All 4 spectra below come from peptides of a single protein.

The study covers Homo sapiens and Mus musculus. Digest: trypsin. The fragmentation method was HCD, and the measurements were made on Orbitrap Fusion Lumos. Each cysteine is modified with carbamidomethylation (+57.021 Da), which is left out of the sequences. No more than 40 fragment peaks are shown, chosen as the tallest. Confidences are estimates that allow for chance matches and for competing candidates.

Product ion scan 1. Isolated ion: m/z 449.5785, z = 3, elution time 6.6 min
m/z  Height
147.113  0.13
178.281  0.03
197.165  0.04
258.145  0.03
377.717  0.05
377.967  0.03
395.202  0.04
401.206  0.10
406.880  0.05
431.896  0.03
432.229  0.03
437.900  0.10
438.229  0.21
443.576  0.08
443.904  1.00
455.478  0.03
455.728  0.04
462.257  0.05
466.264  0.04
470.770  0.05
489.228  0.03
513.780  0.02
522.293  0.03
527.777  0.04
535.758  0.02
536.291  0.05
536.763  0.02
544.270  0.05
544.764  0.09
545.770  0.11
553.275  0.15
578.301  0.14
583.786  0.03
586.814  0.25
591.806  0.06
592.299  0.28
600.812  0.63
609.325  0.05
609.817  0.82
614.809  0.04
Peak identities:
ion	m/z
y1	147.113
y8++	553.275
y9++	609.817
y9+++	406.880
b7++	470.770
b8++	536.291
b9++	600.812
y2-H2O	258.145
y8-H2O++	544.270
y8-NH3++	544.764
b7-NH3++	462.257
b8-NH3++	527.777
b9-H2O++	591.806
b9-NH3++	592.299
p-H2O+++	443.576
p-NH3+++	443.904
Proposed sequence: KIQREREMEK
Probability: 99%

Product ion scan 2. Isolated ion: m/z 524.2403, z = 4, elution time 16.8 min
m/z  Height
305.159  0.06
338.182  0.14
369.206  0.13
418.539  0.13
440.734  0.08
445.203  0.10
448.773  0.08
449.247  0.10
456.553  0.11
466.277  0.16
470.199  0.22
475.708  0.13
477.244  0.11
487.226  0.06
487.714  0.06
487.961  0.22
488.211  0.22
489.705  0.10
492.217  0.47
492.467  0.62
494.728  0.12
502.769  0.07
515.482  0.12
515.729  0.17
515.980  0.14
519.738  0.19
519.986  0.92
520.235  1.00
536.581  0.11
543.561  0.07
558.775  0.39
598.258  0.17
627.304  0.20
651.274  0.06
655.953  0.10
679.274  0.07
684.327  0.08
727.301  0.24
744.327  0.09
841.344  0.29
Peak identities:
ion	m/z
y3	466.277
y5++	369.206
y7++	477.244
y8++	558.775
y9++	627.304
y9+++	418.539
y10++	684.327
y10+++	456.553
b4	470.199
b5	598.258
b6	727.301
b7	841.344
b8++	489.705
b11++	679.274
b13+++	543.561
y3-NH3	449.247
p-H2O++++	519.738
p-NH3++++	519.986
internal-SRDQ	487.226
internal-TDRD	488.211
p-NH3++++ iso1	520.235
Proposed sequence: [Gln->pyro-Glu]-QSRDQENHYTDRDYRK
Probability: 99%

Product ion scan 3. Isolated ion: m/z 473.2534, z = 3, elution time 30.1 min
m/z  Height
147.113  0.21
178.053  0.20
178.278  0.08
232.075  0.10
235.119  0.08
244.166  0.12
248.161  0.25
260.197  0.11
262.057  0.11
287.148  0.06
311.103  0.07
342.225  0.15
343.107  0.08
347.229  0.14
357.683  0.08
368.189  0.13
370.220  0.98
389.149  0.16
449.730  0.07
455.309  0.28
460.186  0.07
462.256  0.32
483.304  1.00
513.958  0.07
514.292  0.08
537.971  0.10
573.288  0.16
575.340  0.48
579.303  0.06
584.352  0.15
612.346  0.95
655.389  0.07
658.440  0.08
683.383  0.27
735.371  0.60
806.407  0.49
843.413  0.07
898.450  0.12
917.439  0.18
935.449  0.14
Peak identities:
ion	m/z
y1	147.113
y2	248.161
y3	347.229
y4	462.256
y5	575.340
y6	735.371
y6++	368.189
y7	806.407
y8	935.449
b4	370.220
b5	483.304
b6	612.346
b7	683.383
b8	843.413
y8-H2O	917.439
a4	342.225
a5	455.309
a6	584.352
a7	655.389
internal-AC	232.075
internal-CLD	389.149
internal-ACLD	460.186
Proposed sequence: RAAALEACLDVTK
Probability: 99%

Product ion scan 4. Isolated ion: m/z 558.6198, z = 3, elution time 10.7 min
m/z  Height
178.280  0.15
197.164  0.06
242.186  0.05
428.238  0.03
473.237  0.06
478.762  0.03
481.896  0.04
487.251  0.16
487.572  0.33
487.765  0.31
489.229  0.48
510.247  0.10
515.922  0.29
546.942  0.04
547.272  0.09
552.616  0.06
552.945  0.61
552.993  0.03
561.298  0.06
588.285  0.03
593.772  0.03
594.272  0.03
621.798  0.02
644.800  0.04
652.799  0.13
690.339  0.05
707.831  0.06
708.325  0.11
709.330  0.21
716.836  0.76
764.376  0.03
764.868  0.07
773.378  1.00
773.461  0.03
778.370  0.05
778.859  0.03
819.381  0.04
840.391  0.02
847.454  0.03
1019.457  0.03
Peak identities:
ion	m/z
y4	561.298
y5	690.339
y6	819.381
y8	1019.457
y9++	588.285
y10++	652.799
y11++	716.836
y12++	773.378
y12+++	515.922
b2	242.186
b7++	428.238
b10++	621.798
b12++	764.376
y11-H2O++	707.831
y11-NH3++	708.325
y12-NH3++	764.868
p-H2O+++	552.616
p-NH3+++	552.945
Proposed sequence: KLQERAEEEEREK
Probability: 99%

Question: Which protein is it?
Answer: Nuclear speckle splicing regulatory protein 1 (NSRP1, Q9H0G5, Homo sapiens).

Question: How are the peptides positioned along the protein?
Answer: KIQREREMEK (125-134), KLQERAEEEEREK (151-163), RAAALEACLDVTK (164-176), QSRDQENHYTDRDYRK (324-339).

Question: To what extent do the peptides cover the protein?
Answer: The peptides cover 52 of the 558 residues, i.e. 9%.